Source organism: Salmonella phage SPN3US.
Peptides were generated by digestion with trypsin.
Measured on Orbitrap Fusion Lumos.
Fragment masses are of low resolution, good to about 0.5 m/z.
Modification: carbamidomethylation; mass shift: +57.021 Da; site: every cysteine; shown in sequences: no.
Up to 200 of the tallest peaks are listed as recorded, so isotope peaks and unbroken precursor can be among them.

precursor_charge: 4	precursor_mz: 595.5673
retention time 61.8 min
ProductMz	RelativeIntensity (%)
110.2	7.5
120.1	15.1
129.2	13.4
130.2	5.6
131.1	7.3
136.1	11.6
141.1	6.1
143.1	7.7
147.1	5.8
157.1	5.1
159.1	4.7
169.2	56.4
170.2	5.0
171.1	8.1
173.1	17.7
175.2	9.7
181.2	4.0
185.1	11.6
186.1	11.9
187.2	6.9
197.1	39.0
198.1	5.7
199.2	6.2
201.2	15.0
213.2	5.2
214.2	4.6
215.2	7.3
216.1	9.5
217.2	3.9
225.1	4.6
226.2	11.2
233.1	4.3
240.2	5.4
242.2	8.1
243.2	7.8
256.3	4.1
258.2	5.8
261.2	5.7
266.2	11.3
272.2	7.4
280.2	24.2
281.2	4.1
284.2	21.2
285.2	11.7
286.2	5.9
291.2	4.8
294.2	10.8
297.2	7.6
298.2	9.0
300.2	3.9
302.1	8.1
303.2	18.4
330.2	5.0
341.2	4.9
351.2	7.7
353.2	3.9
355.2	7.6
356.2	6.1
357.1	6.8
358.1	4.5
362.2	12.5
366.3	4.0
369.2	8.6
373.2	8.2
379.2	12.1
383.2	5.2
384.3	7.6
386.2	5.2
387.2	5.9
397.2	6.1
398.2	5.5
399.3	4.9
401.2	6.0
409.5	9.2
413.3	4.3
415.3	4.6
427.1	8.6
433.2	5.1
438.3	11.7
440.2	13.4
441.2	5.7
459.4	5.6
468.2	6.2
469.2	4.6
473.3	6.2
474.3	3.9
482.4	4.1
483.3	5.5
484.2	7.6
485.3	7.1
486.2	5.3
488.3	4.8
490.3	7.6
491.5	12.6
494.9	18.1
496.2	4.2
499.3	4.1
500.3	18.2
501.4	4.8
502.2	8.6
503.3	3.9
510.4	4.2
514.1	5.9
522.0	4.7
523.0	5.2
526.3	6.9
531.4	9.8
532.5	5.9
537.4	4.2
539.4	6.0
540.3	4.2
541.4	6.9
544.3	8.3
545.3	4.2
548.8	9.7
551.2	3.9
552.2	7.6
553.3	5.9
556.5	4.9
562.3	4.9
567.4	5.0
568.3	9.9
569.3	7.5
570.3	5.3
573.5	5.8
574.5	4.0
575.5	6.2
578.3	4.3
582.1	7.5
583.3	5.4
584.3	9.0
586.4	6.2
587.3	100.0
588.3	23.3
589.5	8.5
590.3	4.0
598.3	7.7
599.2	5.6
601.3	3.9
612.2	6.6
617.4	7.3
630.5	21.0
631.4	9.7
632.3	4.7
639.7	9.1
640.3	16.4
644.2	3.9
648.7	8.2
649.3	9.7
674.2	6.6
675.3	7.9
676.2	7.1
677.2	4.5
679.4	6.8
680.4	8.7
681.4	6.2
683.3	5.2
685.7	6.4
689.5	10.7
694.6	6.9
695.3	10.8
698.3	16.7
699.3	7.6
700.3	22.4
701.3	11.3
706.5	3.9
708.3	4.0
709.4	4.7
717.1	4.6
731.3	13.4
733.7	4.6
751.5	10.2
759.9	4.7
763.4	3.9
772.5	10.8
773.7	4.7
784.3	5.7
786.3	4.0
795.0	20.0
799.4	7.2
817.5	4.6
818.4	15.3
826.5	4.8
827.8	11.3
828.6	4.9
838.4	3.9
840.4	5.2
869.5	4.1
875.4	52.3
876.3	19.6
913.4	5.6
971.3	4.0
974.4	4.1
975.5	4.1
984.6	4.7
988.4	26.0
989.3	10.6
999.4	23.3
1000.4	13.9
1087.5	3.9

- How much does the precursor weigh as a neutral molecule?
  The calculation (m/z − 1.00728) × 4 returns 2378.240 Da.

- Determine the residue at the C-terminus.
  It is lysine (K).

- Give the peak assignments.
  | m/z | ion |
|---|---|
| 120.1 | imm. F |
| 147.1 | y1 |
| 216.1 | b2 or y2-H2O |
| 362.2 | y4 |
| 490.3 | y5 |
| 500.3 | b9++ |
| 548.8 | b10++ |
| 587.3 | y6 |
| 588.3 | y6 isotope |
| 698.3 | b13++ |
| 700.3 | y7 or b6 |
| 799.4 | y8 |
| 913.4 | y9 |
| 984.6 | y10 |
| 999.4 | b9 |
| 1000.4 | b9 isotope |

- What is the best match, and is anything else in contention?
  SQTVHFQGNPVTVANVIPQAGSK
Estimated confidence: very strong, 99%

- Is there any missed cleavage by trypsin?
  None present.

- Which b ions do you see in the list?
  b9, b10 and b13.

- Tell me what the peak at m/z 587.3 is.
  m/z 587.3 is due to y6, that is, the last 6 residues (PQAGSK), charge 1+.